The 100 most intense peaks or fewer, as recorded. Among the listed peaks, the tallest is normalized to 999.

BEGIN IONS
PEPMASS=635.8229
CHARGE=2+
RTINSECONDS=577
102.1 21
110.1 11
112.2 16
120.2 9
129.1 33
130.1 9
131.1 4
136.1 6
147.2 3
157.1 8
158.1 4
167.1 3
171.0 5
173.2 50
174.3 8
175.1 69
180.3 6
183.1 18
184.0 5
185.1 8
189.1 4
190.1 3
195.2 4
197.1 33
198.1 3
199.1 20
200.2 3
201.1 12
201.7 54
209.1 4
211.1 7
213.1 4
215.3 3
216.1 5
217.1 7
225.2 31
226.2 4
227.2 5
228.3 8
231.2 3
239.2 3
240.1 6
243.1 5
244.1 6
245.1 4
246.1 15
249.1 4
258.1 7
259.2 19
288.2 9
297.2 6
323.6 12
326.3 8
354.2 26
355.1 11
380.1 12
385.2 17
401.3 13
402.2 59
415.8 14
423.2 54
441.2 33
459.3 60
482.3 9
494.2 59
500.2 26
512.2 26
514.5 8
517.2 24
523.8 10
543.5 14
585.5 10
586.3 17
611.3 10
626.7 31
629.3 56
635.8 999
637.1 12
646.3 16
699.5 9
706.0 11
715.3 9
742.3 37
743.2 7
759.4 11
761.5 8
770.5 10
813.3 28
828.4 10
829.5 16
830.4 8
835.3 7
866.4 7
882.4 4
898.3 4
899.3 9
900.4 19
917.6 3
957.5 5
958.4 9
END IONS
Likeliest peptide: (pyro)-QLESAIEDARR
Conf.: 99%
Modifications: cyclisation to pyroglutamate on the N-terminus | Formula: C52H87N17O20 | Error: -0.1 ppm | Explained intensity: 26% | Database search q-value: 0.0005 | Observed mass: 1269.631 Da
Assignments: 175.1 [y1], 402.2 [y3], 517.2 [y4], 646.3 [y5], 323.6 [y5(2+)], 759.4 [y6], 830.4 [y7], 415.8 [y7(2+)], 917.6 [y8], 459.3 [y8(2+)], 523.8 [y9(2+)], 112.2 [b1], 225.2 [b2], 354.2 [b3], 441.2 [b4], 512.2 [b5], 157.1 [y1-H2O], 385.2 [y3-NH3], 900.4 [y8-NH3], 423.2 [b4-H2O], 494.2 [b5-H2O], 197.1 [a2], 626.7 [precursor-H2O(2+)]

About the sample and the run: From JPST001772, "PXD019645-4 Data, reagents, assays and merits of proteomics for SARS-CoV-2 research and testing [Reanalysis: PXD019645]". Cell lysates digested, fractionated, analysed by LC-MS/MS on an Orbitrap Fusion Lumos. Digested with trypsin. Run on Orbitrap Fusion Lumos. Fragments were measured at unit resolution, so match them within 0.5 m/z.